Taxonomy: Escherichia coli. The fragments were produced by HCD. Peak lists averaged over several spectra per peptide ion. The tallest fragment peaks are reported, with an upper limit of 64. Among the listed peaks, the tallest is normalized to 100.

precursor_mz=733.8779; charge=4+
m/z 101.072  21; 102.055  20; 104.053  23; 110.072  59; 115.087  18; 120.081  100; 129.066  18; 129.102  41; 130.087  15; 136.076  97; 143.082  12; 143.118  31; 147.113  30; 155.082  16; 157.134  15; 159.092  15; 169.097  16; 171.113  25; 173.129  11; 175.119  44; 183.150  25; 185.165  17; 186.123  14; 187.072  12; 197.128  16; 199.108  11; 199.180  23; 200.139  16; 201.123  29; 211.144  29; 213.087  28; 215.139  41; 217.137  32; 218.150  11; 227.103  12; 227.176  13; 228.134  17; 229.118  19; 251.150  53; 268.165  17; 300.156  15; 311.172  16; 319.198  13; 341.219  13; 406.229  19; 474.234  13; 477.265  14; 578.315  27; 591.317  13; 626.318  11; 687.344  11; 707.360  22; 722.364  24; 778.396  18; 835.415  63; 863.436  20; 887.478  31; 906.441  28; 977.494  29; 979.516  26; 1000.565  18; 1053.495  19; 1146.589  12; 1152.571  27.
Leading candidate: AGYSLVVADRN[Deamidated]PEAIADVIAAGAETASTAK
ID confidence: strong
Theoretical neutral mass: 2931.4825 Da
Share of listed intensity explained: 38%
Bond coverage: 14 of 29
Residues whose order the peaks leave open: A1-G2, Y3-V6, V7-E13, A14-I19
Fragment matches:
m/z 101.072  21 a2; 102.055  20 imm. E; 104.053  23 ?; 110.072  59 ?; 115.087  18 ?; 120.081  100 ?; 129.066  18 b2; 129.102  41 y1-H2O; 130.087  15 y1-NH3; 136.076  97 imm. Y; 143.082  12 ?; 143.118  31 ?; 147.113  30 y1; 155.082  16 ?; 157.134  15 ?; 159.092  15 ?; 169.097  16 ?; 171.113  25 ?; 173.129  11 ?; 175.119  44 ?; 183.150  25 ?; 185.165  17 ?; 186.123  14 ?; 187.072  12 ?; 197.128  16 ?; 199.108  11 ?; 199.180  23 ?; 200.139  16 y2-H2O; 201.123  29 y2-NH3; 211.144  29 ?; 213.087  28 ?; 215.139  41 ?; 217.137  32 ?; 218.150  11 y2; 227.103  12 ?; 227.176  13 ?; 228.134  17 ?; 229.118  19 ?; 251.150  53 ?; 268.165  17 ?; 300.156  15 IAD internal; 311.172  16 ?; 319.198  13 y3; 341.219  13 ?; 406.229  19 y4; 474.234  13 b5-H2O; 477.265  14 y5; 578.315  27 y6; 591.317  13 b6; 626.318  11 ?; 687.344  11 b13 2+; 707.360  22 y7; 722.364  24 ?; 778.396  18 y8; 835.415  63 y9; 863.436  20 b17-H2O 2+; 887.478  31 ?; 906.441  28 y10; 977.494  29 y11; 979.516  26 ?; 1000.565  18 ?; 1053.495  19 ?; 1146.589  12 ?; 1152.571  27 ?.